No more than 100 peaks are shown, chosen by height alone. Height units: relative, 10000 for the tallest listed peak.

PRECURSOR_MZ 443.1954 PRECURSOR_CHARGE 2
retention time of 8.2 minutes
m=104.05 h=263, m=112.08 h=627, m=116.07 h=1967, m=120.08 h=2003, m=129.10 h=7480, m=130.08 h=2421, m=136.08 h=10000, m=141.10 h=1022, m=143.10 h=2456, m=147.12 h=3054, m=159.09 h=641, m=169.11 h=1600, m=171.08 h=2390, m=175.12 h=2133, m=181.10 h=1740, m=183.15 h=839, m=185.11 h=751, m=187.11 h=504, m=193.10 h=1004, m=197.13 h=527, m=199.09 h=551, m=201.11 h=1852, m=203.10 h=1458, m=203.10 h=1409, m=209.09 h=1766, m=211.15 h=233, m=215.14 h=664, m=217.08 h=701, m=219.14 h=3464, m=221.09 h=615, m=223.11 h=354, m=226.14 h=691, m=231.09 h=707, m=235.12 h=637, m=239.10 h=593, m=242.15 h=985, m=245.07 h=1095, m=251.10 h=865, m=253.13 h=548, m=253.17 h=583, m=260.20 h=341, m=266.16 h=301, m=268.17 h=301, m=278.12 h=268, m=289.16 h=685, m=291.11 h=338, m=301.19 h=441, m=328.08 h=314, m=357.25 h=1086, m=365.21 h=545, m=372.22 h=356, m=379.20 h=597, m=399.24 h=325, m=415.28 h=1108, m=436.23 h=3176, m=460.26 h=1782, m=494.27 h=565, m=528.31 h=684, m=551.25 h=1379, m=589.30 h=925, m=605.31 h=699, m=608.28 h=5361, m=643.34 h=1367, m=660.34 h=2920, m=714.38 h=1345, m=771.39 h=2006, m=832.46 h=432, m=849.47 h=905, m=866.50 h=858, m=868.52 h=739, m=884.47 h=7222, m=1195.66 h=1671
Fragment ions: imm F at 120.08, imm Y at 136.08, y(1) at 175.12, b(3) at 278.12, y(3) at 289.16, y(4) at 436.23, y(5) at 551.25, y(6) at 608.28
Proposed peptide: GGYGDFGGR (prob. 98%)
Calculated mass: 884.3777 Da
Precursor mass error: -1.6 ppm
Intensity explained: 24%
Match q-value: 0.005
Measured neutral mass: 884.376 Da

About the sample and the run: The proteins underwent trypsin digestion.